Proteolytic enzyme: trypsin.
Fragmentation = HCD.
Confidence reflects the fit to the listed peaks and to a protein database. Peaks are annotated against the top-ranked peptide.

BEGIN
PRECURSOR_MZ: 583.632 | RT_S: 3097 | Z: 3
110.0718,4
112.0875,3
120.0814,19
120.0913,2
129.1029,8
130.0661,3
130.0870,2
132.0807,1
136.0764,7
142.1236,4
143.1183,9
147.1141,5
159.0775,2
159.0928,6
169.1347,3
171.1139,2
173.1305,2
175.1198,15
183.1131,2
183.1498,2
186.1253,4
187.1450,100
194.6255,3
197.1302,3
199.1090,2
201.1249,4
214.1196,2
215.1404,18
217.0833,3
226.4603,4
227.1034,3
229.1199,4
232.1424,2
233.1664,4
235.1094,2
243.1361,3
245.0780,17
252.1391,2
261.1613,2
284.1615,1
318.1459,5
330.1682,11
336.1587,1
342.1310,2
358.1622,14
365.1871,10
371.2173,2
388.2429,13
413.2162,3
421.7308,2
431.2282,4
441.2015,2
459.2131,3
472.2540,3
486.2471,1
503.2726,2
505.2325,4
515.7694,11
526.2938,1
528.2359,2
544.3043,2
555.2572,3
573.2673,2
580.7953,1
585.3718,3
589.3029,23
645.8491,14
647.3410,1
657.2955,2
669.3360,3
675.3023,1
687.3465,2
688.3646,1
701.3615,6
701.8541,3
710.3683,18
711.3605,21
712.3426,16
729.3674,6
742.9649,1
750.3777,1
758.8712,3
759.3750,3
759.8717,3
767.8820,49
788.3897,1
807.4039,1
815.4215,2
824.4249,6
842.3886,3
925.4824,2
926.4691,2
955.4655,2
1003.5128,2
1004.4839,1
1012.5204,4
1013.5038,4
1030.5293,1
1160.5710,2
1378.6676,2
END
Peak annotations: no ion series assigned
Top candidate: unidentified
Measured neutral mass: 1747.874 Da